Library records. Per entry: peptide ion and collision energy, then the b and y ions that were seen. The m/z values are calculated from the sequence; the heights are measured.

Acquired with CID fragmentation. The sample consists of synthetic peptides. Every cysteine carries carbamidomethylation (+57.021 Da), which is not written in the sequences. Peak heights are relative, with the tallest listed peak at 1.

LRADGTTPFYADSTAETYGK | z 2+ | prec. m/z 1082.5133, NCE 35
341.230 0.01 (b3)
367.198 0.14 (y3)
456.257 0.49 (b4)
468.245 0.17 (y4)
513.278 0.08 (b5)
521.738 0.08 (y10 2+)
561.783 0.04 (b10 2+)
597.288 0.12 (y5)
597.301 0.12 (b11 2+)
603.270 0.02 (y11 2+)
614.326 0.09 (b6)
668.325 0.08 (y6)
698.331 0.07 (b13 2+)
715.373 0.28 (b7)
725.330 0.01 (y13 2+)
769.373 0.10 (y7)
784.373 0.19 (b15 2+)
812.426 0.05 (b8)
826.378 0.10 (y15 2+)
854.889 0.14 (y16 2+)
856.405 1.00 (y8)
912.402 0.16 (y17 2+)
947.921 0.17 (y18 2+)
959.495 0.32 (b9)
971.432 0.23 (y9)
980.950 0.26 (b18 2+)
1009.461 0.26 (b19 2+)
1025.971 0.03 (y19 2+)
1042.469 0.91 (y10)
1122.558 0.21 (b10)
1193.595 0.21 (b11)
1205.532 0.11 (y11)
1308.622 0.90 (b12)
1352.600 0.04 (y12)
1395.654 0.15 (b13)
1449.653 0.54 (y13)
1496.702 0.16 (b14)
1550.701 0.08 (y14)
1567.739 0.13 (b15)
1651.749 0.04 (y15)
1696.781 0.26 (b16)
1708.770 0.51 (y16)
1797.829 0.12 (b17)
1823.797 0.02 (y17)
1894.834 0.01 (y18)
1960.892 0.12 (b18)

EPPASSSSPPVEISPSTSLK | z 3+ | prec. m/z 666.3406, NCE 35
224.642 0.01 (y4 2+)
227.103 0.01 (b2)
260.197 0.04 (y2)
268.158 0.03 (y5 2+)
316.684 0.08 (y6 2+)
324.155 0.02 (b3)
347.229 0.03 (y3)
360.200 0.08 (y7 2+)
395.193 0.10 (b4)
416.742 0.11 (y8 2+)
448.277 0.02 (y4)
481.264 0.07 (y9 2+)
482.225 0.06 (b5)
535.309 0.04 (y5)
579.324 0.55 (y11 2+)
627.851 0.63 (y12 2+)
632.361 1.00 (y6)
671.367 0.04 (y13 2+)
714.883 0.28 (y14 2+)
719.393 0.68 (y7)
743.321 0.26 (b8)
758.399 0.62 (y15 2+)
801.915 0.16 (y16 2+)
832.477 0.25 (y8)
837.433 0.08 (y17 2+)
840.373 0.03 (b9)
934.486 0.03 (y19 2+)
961.520 0.18 (y9)
1036.495 0.09 (b11)
1060.589 0.03 (y10)
1157.641 0.06 (y11)
1165.537 0.18 (b12)
1254.694 0.01 (y12)
1365.653 0.02 (b14)

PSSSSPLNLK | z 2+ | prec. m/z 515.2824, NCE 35
147.113 0.01 (y1)
185.092 0.22 (b2)
260.197 0.06 (y2)
272.124 0.06 (b3)
292.692 0.01 (y5 2+)
336.208 0.02 (y6 2+)
359.156 0.06 (b4)
374.240 0.06 (y3)
423.240 0.01 (y8 2+)
446.188 0.09 (b5)
466.756 0.01 (y9 2+)
487.324 0.05 (y4)
543.241 0.01 (b6)
584.377 0.54 (y5)
656.325 0.02 (b7)
671.409 0.33 (y6)
758.441 0.29 (y7)
770.368 0.05 (b8)
845.473 1.00 (y8)
883.452 0.05 (b9)
932.505 0.48 (y9)

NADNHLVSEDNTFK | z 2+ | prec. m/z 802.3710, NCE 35
294.181 0.04 (y2)
301.114 0.01 (b3)
395.229 0.05 (y3)
415.157 0.03 (b4)
420.690 0.01 (y7 2+)
509.272 0.32 (y4)
548.239 0.01 (b10 2+)
552.216 0.23 (b5)
595.296 0.08 (y10 2+)
624.299 0.21 (y5)
652.318 0.39 (y11 2+)
655.784 0.08 (b12 2+)
665.300 0.49 (b6)
709.831 0.31 (y12 2+)
729.318 0.04 (b13 2+)
745.350 0.11 (y13 2+)
753.341 0.13 (y6)
764.369 0.65 (b7)
840.373 1.00 (y7)
851.401 0.06 (b8)
939.442 0.95 (y8)
980.443 0.11 (b9)
1052.526 0.63 (y9)
1095.470 0.40 (b10)
1189.585 0.20 (y10)
1209.513 0.08 (b11)
1303.628 0.08 (y11)
1310.561 0.08 (b12)
1418.655 0.04 (y12)
1457.629 0.09 (b13)